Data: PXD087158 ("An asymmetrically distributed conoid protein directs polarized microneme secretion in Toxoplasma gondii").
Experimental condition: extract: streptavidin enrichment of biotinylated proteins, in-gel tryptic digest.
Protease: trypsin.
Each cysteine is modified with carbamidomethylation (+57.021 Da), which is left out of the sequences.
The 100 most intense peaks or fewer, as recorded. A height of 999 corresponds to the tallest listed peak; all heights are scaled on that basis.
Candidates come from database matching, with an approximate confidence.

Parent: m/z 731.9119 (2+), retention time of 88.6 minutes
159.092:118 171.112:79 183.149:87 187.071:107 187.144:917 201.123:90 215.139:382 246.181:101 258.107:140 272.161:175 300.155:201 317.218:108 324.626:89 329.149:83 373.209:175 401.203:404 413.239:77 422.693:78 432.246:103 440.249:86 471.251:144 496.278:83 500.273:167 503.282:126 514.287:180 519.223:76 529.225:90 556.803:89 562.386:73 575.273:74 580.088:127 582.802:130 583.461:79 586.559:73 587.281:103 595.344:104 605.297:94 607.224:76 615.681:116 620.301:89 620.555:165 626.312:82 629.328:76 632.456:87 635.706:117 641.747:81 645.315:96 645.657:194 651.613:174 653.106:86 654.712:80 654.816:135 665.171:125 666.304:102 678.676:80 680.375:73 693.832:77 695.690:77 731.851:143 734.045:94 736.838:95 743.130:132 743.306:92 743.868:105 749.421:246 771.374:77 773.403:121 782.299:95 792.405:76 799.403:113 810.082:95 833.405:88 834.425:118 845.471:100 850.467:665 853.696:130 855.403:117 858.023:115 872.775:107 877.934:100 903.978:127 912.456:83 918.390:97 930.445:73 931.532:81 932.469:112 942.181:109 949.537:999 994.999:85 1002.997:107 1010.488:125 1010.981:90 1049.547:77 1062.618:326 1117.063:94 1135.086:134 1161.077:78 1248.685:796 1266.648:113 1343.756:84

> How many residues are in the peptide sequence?
Number of residues: 14.

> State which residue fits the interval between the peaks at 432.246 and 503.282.
That is a gap of 71.036, so it matches alanine (A) (residue mass 71.037).

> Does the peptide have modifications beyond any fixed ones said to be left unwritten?
No modifications to list.

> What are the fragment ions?
y2+ +VK at 246.18 | y3+ +A at 317.22 | y4+ +D at 432.25 | y5+ +A at 503.28 | y7+ +FV at 749.42 | y8+ +T at 850.47 | y9+ +V at 949.54 | y10+ +I at 1062.62 | y12+ +GE at 1248.69 | b2+ +TL at 215.14 | b3+ +G at 272.16 | b4+ +E at 401.20 | b5+ +I at 514.29 | y9-H2O+ at 931.53 | y13-H2O+ at 1343.76 | b5-H2O+ at 496.28 | b6-H2O+ at 595.34 | a2+ at 187.14 | a4+ at 373.21 | int(LG) at 171.11 | int(GE) at 187.07 | int(VT) at 201.12 | int(ADA) at 258.11 | int(LGE) at 300.16 | int(LGEI) at 413.24

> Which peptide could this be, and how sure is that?
TLGEIVTFVADAVK 99%

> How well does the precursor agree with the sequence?
Theoretical m/z 731.9112; mass error +0.9 ppm.